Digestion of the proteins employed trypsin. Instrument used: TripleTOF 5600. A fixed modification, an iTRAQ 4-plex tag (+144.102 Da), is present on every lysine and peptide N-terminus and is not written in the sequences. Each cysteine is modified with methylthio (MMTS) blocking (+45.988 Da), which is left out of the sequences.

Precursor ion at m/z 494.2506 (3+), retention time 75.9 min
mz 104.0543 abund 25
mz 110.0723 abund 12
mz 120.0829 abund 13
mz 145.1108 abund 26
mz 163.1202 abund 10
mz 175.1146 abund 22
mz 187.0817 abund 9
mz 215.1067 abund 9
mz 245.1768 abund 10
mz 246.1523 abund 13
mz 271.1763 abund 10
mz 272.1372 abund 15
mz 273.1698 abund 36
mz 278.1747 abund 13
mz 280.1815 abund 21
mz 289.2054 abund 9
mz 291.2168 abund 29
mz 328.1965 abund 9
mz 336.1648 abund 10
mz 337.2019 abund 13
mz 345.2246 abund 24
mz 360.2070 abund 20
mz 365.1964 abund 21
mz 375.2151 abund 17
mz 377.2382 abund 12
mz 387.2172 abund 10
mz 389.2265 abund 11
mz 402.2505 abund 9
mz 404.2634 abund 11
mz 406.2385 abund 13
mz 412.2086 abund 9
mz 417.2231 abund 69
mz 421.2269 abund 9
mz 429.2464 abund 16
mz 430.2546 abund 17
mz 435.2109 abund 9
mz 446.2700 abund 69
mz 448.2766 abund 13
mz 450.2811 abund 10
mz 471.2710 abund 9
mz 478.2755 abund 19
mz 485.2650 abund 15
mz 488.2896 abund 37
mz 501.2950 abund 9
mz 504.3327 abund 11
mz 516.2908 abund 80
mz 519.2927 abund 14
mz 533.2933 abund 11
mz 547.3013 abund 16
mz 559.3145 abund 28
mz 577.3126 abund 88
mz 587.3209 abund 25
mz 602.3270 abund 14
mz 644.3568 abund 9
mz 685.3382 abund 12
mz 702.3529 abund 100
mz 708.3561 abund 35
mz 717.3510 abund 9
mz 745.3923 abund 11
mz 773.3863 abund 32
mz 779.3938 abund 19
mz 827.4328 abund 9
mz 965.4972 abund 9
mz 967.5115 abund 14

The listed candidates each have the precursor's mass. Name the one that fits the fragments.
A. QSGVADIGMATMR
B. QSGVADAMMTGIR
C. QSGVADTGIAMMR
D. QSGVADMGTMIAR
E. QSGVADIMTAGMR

B, QSGVADAMMTGIR.

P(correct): 99%
Peak annotations:
mz,ion
104.0543,imm(M)
145.1108,whole tag
245.1768,a1
271.1763,y2-NH3
273.1698,b1
328.1965,y3-NH3
345.2246,y3
360.2070,b2
389.2265,a3
417.2231,b3
429.2464,y4-NH3
446.2700,y4
516.2908,b4
577.3126,y5
587.3209,b5
685.3382,b6-NH3
702.3529,b6
708.3561,y6
745.3923,a7
773.3863,b7
779.3938,y7